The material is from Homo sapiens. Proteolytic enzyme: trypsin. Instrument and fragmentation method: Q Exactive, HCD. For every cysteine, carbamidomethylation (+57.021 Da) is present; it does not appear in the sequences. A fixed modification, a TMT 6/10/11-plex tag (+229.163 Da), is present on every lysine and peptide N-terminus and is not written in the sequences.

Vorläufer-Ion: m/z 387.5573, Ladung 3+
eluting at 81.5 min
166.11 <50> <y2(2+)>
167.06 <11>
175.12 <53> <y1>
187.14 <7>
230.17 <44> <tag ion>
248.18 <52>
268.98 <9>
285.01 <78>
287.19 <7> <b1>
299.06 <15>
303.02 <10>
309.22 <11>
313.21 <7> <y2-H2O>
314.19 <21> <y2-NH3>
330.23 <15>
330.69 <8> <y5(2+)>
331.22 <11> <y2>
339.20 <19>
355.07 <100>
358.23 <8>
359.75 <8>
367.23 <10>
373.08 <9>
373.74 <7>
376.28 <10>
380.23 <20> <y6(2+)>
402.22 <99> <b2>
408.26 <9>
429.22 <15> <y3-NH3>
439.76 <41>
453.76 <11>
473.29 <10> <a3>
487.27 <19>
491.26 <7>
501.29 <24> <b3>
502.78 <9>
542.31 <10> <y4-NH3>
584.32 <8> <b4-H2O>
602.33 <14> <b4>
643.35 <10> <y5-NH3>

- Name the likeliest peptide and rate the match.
  GDVTIDRR
Probability correct: 0.99

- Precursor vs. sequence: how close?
  Calculated m/z: 387.5577; error: -1.0 ppm.

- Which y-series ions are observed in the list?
  y1, y2, y5 and y6.

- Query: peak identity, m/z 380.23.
  For m/z 380.23, the assignment is y6(2+): the last 6 residues (VTIDRR), charge 2+.

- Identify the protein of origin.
  Pleckstrin homology domain-containing family A member 5 (PLEKHA5, Q9HAU0), residues 573 to 580.